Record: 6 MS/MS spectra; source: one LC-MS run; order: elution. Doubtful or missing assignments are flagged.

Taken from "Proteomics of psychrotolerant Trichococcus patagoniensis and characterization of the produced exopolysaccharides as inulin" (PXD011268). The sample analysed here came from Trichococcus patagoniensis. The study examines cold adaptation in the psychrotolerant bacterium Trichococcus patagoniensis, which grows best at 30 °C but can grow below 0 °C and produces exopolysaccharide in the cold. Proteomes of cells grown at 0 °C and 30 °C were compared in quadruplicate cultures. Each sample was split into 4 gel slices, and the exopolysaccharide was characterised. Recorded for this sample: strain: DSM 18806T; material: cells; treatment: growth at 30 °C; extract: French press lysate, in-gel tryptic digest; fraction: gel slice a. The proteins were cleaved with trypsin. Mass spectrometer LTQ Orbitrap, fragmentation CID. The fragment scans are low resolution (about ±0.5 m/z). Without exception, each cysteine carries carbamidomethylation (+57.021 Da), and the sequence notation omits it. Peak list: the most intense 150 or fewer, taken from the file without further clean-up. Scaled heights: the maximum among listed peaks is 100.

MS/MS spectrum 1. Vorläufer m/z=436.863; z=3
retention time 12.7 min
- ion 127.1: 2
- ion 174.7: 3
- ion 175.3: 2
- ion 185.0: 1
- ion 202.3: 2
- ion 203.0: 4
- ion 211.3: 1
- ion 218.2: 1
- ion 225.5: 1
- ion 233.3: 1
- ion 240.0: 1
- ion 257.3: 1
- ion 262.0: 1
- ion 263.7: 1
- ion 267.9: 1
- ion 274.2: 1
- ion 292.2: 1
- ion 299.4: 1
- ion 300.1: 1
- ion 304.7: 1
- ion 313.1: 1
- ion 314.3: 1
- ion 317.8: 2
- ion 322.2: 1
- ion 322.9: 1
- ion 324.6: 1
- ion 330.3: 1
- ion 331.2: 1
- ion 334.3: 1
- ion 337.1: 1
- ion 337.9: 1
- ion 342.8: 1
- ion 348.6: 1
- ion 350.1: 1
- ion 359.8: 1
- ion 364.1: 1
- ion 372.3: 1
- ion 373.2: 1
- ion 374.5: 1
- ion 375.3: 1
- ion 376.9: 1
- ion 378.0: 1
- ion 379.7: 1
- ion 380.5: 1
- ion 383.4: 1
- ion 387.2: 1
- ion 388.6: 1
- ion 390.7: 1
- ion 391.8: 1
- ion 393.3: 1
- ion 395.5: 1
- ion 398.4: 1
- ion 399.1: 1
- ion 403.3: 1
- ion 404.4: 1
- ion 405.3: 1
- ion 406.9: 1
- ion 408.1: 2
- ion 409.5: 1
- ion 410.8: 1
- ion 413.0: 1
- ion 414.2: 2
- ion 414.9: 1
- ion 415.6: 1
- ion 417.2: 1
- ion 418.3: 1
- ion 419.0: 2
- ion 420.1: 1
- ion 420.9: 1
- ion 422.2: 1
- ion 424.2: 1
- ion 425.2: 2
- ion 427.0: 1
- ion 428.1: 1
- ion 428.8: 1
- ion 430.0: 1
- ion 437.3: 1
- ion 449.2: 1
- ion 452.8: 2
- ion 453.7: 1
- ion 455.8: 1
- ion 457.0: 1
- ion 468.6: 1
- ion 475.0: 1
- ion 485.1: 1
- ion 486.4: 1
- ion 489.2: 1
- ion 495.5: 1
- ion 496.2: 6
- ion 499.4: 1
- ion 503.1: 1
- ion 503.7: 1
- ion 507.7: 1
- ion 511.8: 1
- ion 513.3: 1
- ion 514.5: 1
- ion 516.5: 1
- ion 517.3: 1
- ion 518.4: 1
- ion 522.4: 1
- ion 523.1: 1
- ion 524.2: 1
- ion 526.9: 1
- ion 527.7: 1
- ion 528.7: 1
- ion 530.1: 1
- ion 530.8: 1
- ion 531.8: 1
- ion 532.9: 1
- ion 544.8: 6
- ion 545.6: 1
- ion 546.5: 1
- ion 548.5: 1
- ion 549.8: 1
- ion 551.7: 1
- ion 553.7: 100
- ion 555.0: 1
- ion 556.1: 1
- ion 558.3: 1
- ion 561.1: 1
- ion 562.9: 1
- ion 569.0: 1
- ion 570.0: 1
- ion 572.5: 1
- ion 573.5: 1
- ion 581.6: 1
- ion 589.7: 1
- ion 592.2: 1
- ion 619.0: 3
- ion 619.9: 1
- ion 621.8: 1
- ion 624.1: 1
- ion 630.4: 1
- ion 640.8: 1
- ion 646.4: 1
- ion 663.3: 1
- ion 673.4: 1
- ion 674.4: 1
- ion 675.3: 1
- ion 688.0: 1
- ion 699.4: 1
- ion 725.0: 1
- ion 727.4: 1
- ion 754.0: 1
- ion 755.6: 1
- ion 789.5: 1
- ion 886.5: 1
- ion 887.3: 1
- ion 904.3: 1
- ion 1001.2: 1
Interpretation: AMDSN(+0.98)DLEKER
How sure: fairly confident, 90%
Could also be: nothing close
Interpreted peaks: 203.0: b2; 496.2: y8(2+); 544.8: y9-H2O(2+); 553.7: y9(2+); 619.0: y10(2+)

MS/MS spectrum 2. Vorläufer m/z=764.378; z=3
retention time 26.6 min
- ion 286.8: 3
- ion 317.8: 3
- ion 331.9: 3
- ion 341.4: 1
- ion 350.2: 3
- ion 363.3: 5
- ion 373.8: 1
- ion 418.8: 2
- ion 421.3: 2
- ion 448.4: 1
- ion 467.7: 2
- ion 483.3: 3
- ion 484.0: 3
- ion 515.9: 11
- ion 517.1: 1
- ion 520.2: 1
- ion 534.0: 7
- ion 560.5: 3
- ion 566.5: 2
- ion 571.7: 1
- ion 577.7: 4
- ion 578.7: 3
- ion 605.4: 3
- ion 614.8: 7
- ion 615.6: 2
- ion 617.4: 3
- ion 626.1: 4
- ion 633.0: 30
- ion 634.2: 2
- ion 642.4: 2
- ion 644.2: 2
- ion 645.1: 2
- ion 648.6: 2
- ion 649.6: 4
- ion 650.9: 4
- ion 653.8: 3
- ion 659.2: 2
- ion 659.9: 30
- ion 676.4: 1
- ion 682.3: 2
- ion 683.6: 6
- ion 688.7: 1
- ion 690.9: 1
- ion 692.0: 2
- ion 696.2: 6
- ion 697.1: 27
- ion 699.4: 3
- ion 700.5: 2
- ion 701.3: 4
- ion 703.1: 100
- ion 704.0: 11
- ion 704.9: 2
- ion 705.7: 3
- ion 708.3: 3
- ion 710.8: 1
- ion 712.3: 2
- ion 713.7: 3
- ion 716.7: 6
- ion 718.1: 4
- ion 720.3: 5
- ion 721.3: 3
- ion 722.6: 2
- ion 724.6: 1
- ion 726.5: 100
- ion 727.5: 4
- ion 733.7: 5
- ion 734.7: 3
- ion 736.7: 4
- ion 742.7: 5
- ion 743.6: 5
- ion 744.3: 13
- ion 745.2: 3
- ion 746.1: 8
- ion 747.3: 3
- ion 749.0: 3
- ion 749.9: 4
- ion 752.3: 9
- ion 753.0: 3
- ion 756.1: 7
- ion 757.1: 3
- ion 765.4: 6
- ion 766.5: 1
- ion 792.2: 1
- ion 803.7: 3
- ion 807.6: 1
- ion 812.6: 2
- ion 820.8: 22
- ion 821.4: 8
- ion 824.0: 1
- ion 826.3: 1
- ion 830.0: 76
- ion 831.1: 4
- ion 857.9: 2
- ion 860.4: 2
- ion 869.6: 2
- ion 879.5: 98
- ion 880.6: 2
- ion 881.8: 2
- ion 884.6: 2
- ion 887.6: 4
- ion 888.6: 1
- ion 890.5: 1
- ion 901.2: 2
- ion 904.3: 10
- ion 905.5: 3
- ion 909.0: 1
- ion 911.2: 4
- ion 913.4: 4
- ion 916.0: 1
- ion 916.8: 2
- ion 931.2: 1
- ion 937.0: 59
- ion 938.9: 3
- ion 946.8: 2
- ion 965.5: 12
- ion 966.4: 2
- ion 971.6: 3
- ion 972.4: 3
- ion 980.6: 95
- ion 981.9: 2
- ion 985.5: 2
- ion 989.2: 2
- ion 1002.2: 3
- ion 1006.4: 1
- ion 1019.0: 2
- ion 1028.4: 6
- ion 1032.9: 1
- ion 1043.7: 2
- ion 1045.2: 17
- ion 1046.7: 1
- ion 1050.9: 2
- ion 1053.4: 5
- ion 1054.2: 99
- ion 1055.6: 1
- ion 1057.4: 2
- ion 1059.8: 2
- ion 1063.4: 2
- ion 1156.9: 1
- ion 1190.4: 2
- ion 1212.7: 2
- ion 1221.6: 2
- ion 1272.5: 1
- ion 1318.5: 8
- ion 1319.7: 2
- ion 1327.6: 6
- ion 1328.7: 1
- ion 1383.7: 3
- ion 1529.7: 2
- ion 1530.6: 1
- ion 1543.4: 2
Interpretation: AIFSDVEPNPTTDTVNRGTEK
How sure: confident, 99%
Could also be: nothing close
Interpreted peaks: 331.9: b3; 515.9: b5-H2O; 517.1: b5-H2O iso1; 534.0: b5; 560.5: y10(2+); 633.0: b6; 659.9: y12(2+); 697.1: y19-H2O(3+) or y19-NH3(3+); 703.1: y19(3+); 716.7: y13(2+); 820.8: y15-H2O(2+); 830.0: y15(2+); 879.5: y16(2+); 904.3: y8; 905.5: y8 iso1; 937.0: y17(2+); 980.6: y18(2+); 1045.2: y19-NH3(2+) or y19-H2O(2+); 1054.2: y19(2+); 1318.5: y12

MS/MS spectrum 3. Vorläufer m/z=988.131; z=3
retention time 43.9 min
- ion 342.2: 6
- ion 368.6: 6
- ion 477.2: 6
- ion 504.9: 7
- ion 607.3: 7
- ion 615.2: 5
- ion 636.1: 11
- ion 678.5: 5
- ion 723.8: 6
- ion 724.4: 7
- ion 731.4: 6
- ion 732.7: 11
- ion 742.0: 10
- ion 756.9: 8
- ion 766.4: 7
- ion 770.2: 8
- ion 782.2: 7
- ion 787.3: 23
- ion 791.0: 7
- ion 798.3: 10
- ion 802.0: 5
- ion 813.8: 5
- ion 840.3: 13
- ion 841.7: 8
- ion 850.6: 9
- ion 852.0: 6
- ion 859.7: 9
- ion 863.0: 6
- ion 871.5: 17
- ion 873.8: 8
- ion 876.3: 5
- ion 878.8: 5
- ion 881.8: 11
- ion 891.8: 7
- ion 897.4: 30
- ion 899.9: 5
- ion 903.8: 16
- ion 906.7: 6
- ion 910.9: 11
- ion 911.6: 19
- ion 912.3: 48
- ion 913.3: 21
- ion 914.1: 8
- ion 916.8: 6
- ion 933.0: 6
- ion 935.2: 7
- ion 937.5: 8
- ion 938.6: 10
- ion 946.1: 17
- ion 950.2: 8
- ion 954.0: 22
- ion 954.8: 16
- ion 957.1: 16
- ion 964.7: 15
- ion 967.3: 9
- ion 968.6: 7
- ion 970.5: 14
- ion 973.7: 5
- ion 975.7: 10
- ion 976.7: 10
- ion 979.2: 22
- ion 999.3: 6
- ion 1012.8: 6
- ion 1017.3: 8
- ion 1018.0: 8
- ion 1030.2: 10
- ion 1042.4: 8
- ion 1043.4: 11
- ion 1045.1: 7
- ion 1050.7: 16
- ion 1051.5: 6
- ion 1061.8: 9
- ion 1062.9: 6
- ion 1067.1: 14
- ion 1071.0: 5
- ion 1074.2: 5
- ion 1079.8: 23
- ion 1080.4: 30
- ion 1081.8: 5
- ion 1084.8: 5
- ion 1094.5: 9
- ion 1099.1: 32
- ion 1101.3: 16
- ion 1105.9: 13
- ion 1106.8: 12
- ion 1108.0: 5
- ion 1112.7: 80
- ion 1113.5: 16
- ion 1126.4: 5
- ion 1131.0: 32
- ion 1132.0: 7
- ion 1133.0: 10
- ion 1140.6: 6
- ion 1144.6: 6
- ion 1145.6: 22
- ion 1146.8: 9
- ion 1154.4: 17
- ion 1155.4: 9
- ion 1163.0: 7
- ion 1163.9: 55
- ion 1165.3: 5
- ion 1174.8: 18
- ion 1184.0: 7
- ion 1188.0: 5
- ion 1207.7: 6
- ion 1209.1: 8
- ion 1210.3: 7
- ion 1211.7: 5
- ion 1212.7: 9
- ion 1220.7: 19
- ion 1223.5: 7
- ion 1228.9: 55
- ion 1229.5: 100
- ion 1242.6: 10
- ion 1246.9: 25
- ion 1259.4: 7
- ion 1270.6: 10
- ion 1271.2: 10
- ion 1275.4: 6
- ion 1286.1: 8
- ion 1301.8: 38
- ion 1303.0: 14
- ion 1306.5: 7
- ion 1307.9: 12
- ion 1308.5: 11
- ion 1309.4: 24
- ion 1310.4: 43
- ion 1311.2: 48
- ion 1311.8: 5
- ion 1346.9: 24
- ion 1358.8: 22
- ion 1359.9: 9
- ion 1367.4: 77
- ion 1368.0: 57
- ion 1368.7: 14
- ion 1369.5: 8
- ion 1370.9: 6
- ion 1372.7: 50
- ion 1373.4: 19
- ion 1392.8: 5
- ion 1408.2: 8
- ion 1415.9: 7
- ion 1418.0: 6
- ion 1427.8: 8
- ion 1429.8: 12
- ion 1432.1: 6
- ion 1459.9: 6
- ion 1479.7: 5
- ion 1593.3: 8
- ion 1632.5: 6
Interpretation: NLNYMELDFTKFNSLTNEGDHMEAK via the M+1 peak
How sure: confident, 98%
Could also be: nothing close
Interpreted peaks: 342.2: b3; 615.2: y5; 636.1: b5; 787.3: y7; 859.7: b14(2+); 911.6: y16(2+); 912.3: y23(3+); 1099.1: y19(2+); 1140.6: b9; 1163.9: y20(2+); 1223.5: b10-H2O; 1229.5: y21(2+); 1242.6: b21(2+); 1301.8: y22-H2O(2+); 1308.5: b22(2+); 1310.4: y22(2+); 1367.4: y23(2+); 1372.7: b23(2+); 1408.2: b24(2+)

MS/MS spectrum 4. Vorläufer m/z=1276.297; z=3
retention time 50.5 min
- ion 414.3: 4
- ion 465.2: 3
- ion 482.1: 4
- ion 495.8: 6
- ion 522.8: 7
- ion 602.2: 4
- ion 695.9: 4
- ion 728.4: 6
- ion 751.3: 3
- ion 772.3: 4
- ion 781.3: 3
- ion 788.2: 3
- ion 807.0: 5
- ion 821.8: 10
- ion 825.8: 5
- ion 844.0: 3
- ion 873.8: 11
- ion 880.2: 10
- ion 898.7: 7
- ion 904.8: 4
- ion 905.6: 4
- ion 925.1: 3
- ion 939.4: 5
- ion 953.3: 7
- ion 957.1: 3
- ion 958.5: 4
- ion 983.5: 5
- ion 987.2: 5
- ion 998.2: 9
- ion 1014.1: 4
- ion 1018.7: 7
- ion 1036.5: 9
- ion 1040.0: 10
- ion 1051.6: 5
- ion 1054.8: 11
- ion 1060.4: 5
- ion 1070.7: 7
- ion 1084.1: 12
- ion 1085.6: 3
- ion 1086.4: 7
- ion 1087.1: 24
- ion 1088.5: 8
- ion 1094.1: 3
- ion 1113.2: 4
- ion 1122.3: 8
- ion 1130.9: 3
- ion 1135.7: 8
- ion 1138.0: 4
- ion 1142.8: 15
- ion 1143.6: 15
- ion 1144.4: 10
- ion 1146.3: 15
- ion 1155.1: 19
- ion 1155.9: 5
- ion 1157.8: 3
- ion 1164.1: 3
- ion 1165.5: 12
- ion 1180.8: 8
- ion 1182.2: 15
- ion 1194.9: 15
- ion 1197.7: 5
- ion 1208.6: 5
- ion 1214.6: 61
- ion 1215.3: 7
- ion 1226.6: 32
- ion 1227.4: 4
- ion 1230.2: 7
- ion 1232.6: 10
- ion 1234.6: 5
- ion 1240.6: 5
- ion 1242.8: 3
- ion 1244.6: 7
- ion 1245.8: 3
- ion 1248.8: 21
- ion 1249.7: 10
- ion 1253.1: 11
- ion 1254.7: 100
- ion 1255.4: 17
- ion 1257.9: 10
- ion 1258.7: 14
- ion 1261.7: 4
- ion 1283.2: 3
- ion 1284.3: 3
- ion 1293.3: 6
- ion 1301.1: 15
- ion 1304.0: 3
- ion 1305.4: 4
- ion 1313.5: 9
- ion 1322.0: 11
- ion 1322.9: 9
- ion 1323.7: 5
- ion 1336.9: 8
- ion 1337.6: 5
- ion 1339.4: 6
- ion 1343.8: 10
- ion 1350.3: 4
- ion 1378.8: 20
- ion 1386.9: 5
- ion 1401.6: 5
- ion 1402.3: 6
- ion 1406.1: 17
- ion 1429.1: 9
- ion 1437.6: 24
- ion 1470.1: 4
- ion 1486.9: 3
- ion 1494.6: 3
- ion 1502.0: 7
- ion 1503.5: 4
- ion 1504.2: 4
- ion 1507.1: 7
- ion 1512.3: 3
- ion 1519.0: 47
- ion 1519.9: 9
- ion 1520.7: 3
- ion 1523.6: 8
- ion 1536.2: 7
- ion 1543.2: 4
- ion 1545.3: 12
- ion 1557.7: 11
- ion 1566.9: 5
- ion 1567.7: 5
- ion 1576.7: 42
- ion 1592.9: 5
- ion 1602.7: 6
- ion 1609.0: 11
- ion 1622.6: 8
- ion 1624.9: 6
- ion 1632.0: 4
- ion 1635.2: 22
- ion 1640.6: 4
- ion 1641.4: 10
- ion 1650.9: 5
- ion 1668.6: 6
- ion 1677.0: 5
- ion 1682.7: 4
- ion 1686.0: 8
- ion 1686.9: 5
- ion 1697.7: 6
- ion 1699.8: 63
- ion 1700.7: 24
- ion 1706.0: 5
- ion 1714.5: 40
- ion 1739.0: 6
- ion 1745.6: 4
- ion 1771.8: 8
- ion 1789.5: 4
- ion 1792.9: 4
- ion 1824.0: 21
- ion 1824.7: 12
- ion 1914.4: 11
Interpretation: ALTLFEDYTQEQ(+0.98)VDHIVHEM(+15.99)ALAAMEQHMPLAK
How sure: leaning, 75%
Could also be: ALTLFEDYTQ(+0.98)EQVDHIVHEM(+15.99)ALAAMEQHMPLAK (doubtful, 10%); ALTLFEDYTQEQVDHIVHEM(+15.99)ALAAMEQHMPLAK via the M+1 peak (doubtful, 5%)
The 1 Da shift has two readings: isotope or deamidation.
Interpreted peaks, assuming the first: 1084.1: y9; 1087.1: y19(2+); 1143.6: y29(3+); 1155.1: y10; 1182.2: b10; 1214.6: y31(3+); 1226.6: y11; 1227.4: y11 iso1; 1258.7: y22(2+); 1293.3: b11-H2O; 1301.1: b22(2+); 1339.4: y12; 1386.9: y24(2+); 1437.6: y25(2+) or b25(2+); 1502.0: b26(2+); 1519.0: y26(2+); 1557.7: y14 or b27-NH3(2+); 1576.7: y27(2+); 1641.4: y28(2+); 1668.6: y15-H2O; 1699.8: b29(2+); 1714.5: y29(2+)

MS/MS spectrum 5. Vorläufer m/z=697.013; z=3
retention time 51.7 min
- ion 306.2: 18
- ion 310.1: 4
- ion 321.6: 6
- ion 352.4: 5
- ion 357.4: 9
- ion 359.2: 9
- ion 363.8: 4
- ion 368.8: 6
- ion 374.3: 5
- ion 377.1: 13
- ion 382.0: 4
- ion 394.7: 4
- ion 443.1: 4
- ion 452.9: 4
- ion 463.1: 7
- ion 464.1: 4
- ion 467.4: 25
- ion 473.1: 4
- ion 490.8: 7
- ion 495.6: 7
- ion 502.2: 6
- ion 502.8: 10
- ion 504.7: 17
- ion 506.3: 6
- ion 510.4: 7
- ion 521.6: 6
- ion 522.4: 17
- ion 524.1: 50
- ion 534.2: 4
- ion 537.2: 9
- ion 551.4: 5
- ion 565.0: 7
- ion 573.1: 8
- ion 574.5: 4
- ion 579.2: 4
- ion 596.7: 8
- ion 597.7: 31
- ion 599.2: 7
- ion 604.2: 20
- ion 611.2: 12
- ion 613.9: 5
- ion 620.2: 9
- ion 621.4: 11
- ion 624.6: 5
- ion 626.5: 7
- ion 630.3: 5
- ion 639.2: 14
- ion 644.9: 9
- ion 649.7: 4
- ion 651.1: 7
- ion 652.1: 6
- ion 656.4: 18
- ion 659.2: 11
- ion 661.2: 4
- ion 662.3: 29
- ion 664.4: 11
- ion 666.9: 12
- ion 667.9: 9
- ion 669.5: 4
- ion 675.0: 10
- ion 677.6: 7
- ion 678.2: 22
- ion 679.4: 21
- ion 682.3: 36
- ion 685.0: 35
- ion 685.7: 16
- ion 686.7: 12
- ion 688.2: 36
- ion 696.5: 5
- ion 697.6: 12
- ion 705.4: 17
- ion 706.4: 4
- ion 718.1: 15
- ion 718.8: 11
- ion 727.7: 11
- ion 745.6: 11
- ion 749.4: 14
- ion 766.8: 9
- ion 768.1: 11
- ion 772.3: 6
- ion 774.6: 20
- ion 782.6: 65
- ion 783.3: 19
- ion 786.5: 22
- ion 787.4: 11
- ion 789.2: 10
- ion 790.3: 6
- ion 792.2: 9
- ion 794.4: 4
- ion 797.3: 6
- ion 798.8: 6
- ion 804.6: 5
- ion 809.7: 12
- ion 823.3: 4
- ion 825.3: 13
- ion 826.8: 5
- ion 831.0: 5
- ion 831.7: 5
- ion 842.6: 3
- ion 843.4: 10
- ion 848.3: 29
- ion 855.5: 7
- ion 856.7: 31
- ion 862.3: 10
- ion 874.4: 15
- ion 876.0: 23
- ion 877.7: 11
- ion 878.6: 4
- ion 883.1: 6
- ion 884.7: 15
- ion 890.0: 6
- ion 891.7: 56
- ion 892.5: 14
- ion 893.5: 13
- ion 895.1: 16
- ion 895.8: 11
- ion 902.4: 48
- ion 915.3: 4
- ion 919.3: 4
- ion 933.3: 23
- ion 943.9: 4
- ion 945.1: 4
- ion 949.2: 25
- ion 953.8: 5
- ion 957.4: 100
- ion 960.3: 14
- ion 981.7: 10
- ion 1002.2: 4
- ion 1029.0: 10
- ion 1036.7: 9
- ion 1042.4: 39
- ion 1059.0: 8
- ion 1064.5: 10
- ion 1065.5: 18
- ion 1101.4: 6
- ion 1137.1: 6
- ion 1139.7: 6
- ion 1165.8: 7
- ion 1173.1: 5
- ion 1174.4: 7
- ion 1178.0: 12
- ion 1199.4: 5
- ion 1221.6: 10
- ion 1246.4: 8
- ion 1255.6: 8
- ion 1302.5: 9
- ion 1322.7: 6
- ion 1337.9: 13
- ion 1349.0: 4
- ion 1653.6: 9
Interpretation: DRFGNPVFLFENQFAMR via the M+1 peak
How sure: confident, 98%
Could also be: nothing close
Interpreted peaks: 306.2: y2; 377.1: y3; 467.4: b8(2+); 524.1: y4 or b9(2+); 573.1: b5-NH3; 597.7: b10(2+); 718.8: b12(2+); 782.6: b13(2+); 856.7: b14(2+); 891.7: b15(2+); 933.3: b8; 957.4: b16(2+); 1042.4: y8; 1302.5: y10; 1322.7: b11

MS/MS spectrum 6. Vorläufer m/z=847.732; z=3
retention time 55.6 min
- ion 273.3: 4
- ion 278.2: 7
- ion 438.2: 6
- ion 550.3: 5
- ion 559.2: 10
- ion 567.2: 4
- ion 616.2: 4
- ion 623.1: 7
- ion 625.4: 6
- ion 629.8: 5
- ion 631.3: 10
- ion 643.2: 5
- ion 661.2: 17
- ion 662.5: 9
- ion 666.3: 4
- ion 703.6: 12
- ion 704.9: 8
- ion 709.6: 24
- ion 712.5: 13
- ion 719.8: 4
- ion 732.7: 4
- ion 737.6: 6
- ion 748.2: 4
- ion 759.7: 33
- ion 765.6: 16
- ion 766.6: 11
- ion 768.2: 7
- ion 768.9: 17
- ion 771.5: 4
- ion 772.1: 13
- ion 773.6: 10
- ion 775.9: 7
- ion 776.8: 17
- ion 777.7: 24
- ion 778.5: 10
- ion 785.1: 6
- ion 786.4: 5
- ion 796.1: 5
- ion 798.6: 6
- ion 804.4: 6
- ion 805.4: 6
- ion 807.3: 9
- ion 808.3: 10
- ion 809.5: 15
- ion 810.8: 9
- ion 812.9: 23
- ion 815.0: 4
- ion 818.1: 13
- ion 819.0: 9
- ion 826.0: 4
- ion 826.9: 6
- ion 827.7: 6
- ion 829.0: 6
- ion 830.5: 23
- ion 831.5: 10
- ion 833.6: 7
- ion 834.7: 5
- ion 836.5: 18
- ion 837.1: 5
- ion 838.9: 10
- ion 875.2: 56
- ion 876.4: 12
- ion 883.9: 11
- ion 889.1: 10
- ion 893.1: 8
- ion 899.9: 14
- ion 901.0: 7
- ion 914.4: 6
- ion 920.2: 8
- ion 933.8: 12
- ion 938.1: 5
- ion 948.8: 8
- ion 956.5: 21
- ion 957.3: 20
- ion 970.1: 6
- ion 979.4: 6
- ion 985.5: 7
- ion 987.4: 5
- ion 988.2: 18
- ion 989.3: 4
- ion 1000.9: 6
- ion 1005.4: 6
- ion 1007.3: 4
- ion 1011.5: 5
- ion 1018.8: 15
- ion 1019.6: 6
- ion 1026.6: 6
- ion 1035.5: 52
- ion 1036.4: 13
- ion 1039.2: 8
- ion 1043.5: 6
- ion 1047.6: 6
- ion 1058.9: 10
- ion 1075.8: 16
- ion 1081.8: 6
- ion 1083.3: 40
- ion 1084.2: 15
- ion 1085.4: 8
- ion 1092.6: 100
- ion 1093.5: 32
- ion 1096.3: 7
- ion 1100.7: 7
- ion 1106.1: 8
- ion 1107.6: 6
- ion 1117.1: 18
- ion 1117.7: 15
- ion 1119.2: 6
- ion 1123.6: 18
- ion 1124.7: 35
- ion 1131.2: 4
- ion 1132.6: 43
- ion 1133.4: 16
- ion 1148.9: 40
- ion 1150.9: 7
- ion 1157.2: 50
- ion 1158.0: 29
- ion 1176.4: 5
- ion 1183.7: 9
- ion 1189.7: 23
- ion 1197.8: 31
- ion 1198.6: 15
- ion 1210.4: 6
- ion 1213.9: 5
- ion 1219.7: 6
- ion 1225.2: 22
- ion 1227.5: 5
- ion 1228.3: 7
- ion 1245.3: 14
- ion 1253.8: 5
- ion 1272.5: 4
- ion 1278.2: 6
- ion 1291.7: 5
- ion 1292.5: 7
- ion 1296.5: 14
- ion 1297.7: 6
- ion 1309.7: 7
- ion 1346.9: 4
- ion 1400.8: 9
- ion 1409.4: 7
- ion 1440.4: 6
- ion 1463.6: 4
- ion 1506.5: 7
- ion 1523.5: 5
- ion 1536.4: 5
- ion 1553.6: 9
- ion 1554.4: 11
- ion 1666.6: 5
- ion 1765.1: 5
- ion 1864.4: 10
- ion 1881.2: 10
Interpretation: DLENGTLTEETAQEIVDHFVMK with a sodium ion in place of a proton (+21.982 Da); the site is not settled
How sure: fairly confident, 90%
Could also be: nothing close
Interpreted peaks: 559.2: y9(2+); 661.2: y5; 703.6: b13-H2O(2+); 709.6: y12(2+); 712.5: b13(2+); 773.6: y13(2+); 809.5: y21(3+); 875.2: y7; 899.9: y15(2+); 956.5: y16(2+); 988.2: y8; 989.3: y8 iso1; 1035.5: y18(2+); 1083.3: b19(2+); 1092.6: y19(2+); 1106.1: b10-H2O; 1132.6: b20(2+); 1157.2: y20(2+); 1197.8: b21(2+); 1225.2: b11; 1227.5: y10-H2O; 1245.3: y10; 1666.6: b15